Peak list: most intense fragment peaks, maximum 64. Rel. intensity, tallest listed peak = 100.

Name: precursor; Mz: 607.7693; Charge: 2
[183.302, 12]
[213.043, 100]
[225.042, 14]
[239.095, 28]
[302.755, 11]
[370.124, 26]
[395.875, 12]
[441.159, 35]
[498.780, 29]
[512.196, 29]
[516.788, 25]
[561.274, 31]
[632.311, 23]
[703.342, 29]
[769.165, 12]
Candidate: (pyro)-QEEAAAAGGGGSAR - 90%
PTMs: cyclisation to pyroglutamate on the N-terminus; Elemental formula: C47H75N17O21; Theoretical neutral mass: 1213.5323 Da; Precursor mass error: -6.8 ppm; Matched intensity: 42%; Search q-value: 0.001; Protein: TRP-like ion channel (CHLRE_10g452950v5, Q0Z852); Protein's organism: Chlamydomonas reinhardtii; Order not fixed by the main ion series: Q1-E3, G8-R14
Fragment matches: 370.124: b3+, 441.159: b4+, 512.196: b5+, 561.274: y7+, 632.311: y8+, 703.342: y9+

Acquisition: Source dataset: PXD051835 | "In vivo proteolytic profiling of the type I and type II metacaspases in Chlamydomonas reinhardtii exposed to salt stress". Organism: Chlamydomonas reinhardtii. Digestion protease: trypsin. Spectra were recorded on Q Exactive HF using HCD fragmentation.